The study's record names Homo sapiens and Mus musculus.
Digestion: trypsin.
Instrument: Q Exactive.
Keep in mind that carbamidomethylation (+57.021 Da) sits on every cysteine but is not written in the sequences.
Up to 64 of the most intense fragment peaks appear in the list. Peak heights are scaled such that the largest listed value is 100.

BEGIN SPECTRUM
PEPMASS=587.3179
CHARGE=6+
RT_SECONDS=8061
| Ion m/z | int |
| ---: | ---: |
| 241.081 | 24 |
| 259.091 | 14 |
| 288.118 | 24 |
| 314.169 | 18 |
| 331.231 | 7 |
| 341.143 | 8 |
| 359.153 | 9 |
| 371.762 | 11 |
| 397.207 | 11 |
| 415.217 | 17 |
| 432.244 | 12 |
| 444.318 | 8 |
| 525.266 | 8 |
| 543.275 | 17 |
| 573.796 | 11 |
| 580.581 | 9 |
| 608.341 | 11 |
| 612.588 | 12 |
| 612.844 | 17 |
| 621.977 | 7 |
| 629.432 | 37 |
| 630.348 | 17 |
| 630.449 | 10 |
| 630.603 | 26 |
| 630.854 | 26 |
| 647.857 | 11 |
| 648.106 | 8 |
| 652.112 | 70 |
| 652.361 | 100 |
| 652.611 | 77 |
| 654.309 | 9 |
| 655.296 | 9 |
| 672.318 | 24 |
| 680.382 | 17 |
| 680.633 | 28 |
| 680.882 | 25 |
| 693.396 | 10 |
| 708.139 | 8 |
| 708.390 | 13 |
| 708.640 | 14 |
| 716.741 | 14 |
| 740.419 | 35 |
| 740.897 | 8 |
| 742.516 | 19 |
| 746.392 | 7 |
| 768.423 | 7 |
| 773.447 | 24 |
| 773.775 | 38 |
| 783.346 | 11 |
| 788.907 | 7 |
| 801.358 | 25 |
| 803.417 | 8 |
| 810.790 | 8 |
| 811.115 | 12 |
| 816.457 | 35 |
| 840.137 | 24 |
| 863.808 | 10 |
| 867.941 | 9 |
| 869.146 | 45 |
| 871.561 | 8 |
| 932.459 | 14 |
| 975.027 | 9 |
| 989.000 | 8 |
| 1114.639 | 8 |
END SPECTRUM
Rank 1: LAETQEEISAEVAAKAERVHELNEEIGKLLAK
Certainty: very strong
Lower-ranked matches: none close
Modified residues: none
Molecular formula: C152H256N42O53
Theoretical neutral mass: 3517.8628 Da
Intensity explained: 42%
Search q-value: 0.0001
Residues the ladder does not order: L1-E3, A14-L22, N23-E24, G27-K28, L30-K32
Peak annotations:
int. SAE	288.118
b3	314.169
y3	331.231
int. ETQ-18	341.143
int. ETQ	359.153
y7(2+)	371.762
b4-18	397.207
b4	415.217
y4	444.318
b5-18	525.266
b5	543.275
y6	629.432
b6-18	654.309
b6-17	655.296
b6	672.318
y19(3+)	716.741
y20(3+)	740.419
y7	742.516
y21(3+)	773.447
y21(3+)+i	773.775
b7-18	783.346
b7	801.358
y22(3+)	816.457
y23(3+)	840.137
y24(3+)	869.146
y8	871.561
y10	1114.639